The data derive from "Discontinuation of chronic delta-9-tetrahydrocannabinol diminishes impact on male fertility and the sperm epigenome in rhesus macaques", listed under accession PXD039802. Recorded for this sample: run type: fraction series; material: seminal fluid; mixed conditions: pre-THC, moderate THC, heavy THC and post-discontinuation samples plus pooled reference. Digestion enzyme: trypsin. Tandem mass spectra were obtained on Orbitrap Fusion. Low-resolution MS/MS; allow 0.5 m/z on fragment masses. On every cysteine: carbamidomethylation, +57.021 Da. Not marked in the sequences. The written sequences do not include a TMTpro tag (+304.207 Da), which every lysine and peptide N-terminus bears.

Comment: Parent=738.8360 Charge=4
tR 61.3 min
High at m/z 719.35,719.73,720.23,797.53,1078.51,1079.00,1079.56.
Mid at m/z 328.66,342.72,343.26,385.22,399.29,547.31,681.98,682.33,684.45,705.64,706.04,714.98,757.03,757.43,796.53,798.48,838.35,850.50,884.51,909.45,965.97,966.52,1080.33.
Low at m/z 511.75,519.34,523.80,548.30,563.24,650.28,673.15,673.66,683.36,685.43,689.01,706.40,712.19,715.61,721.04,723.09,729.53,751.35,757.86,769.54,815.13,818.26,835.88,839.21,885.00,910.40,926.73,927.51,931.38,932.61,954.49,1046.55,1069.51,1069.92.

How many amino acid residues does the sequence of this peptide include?
It contains 23 residues.

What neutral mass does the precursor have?
Computed: 2951.315 Da. Method: (m/z − 1.00728) × 4.

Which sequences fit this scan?
NQHIPQYCGSCWAHASTSAMADR (99%)

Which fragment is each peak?
563.24  y(5)
650.28  y(6)
751.35  y(7)
838.35  y(8)
909.45  y(9)
1046.55  y(10)
884.51  y(16)(2+)
965.97  y(17)(2+)
1078.51  y(19)(2+)
719.35  y(19)(3+)
547.31  b(2)
684.45  b(3)
342.72  b(3)(2+)
797.53  b(4)
399.29  b(4)(2+)
682.33  b(14)(3+)
706.04  b(15)(3+)
519.34  a(2)
548.30  b(2) iso1
685.43  b(3) iso1
798.48  b(4) iso1
839.21  y(8) iso1
910.40  y(9) iso1

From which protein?
Cathepsin Z (CTSZ, G7N4B3), residues 82 to 104.

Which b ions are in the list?
b2, b3, b4, b14 and b15.

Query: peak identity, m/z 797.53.
m/z: 797.53 | Ion: b(4) | Description: the first 4 residues (NQHI), charge 1+

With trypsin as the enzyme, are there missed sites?
The peptide contains none.